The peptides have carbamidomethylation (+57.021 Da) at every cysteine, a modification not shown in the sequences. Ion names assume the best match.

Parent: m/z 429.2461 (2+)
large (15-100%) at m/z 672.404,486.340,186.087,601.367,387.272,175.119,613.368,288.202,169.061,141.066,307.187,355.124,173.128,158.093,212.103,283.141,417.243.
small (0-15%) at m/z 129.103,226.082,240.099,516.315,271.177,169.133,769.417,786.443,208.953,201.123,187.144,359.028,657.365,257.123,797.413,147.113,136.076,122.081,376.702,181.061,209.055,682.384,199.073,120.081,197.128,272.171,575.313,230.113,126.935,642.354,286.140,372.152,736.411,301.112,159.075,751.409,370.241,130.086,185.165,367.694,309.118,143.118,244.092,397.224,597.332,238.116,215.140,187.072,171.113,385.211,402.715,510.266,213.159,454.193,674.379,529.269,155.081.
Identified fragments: 672.404 = y6, 486.340 = y4, 186.087 = b2, 601.367 = y5, 387.272 = y3, 175.119 = y1, 288.202 = y2, 169.061 = b2-NH3, 355.124 = b4-NH3, 158.093 = a2, 240.099 = b3-NH3, 271.177 = y2-NH3, 769.417 = y7-NH3, 786.443 = y7, 257.123 = b3, 286.140 = int. ADV, 372.152 = b4, 301.112 = int. NAD, 159.075 = int. AD-CO, 370.241 = y3-NH3, 185.165 = int. VL-CO, 187.072 = int. AD, 385.211 = y7-NH3++, 213.159 = int. VL, 454.193 = b5-NH3
Shortlist:
1) ANADVVLR (99%)
PTMs: none; Chemical formula: C36H64N12O12; Calculated mass: 856.4767 Da; Error: +1.1 ppm; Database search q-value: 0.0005; Precursor neutral mass: 856.478 Da

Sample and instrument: Protease for the digest: trypsin. Fragmentation = HCD.